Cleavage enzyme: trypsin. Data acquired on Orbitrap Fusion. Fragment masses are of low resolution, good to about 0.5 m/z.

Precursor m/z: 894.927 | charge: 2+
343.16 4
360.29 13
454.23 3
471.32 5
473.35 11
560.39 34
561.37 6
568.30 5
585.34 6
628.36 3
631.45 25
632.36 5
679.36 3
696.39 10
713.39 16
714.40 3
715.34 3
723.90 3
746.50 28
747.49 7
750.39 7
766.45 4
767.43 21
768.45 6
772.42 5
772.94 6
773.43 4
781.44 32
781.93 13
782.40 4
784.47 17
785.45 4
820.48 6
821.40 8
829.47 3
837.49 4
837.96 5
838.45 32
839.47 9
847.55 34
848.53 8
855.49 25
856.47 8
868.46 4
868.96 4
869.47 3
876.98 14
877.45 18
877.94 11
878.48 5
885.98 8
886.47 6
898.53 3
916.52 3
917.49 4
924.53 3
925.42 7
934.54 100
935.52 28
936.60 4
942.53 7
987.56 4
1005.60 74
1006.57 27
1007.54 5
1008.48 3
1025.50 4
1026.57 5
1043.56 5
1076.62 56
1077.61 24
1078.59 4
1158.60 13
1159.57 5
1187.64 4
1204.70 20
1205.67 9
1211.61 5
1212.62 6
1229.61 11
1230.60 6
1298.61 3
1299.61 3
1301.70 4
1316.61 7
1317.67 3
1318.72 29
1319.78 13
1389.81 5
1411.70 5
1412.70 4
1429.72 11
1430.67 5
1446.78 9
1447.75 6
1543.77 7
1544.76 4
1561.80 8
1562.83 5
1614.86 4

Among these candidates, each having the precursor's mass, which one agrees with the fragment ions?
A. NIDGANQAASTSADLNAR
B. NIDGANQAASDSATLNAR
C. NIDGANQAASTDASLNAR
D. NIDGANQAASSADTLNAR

C (NIDGANQAASTDASLNAR). Matches (b and y ions) = 27 for A, 25 for B, 31 for C and 25 for D.

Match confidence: 99%
Peak identities:
y3	360.29
y4	473.35
y5	560.39
y6	631.45
y7	746.50
y8	847.55
y9	934.54
y10	1005.60
y11	1076.62
y12	1204.70
y13	1318.72
y14	1389.81
y15	1446.78
y15 2+	723.90
y16	1561.80
y16 2+	781.44
y17 2+	837.96
b5	471.32
b6	585.34
b7	713.39
b8	784.47
b9	855.49
b10	942.53
b11	1043.56
b12	1158.60
b13	1229.61
b14	1316.61
b15	1429.72
b17	1614.86
y9-H2O	916.52
y9-NH3	917.49
y10-H2O	987.56
y12-NH3	1187.64
y13-NH3	1301.70
b5-NH3	454.23
b6-NH3	568.30
b7-NH3	696.39
b8-H2O	766.45
b8-NH3	767.43
b9-H2O	837.49
b10-H2O	924.53
b10-NH3	925.42
b11-H2O	1025.50
b11-NH3	1026.57
b13-H2O	1211.61
b13-NH3	1212.62
b14-H2O	1298.61
b14-NH3	1299.61
b15-H2O	1411.70
p-H2O 2+	885.98
y5 M+1	561.37
y6 M+1	632.36
b7 M+1	714.40
y7 M+1	747.49
b8-NH3 M+1	768.45
b8 M+1	785.45
y8 M+1	848.53
b9 M+1	856.47
y9 M+1	935.52
y10 M+1	1006.57
y11 M+1	1077.61
b12 M+1	1159.57
y12 M+1	1205.67
b13 M+1	1230.60
b14 M+1	1317.67
y13 M+1	1319.78
b15 M+1	1430.67
y15 M+1	1447.75
y16 M+1	1562.83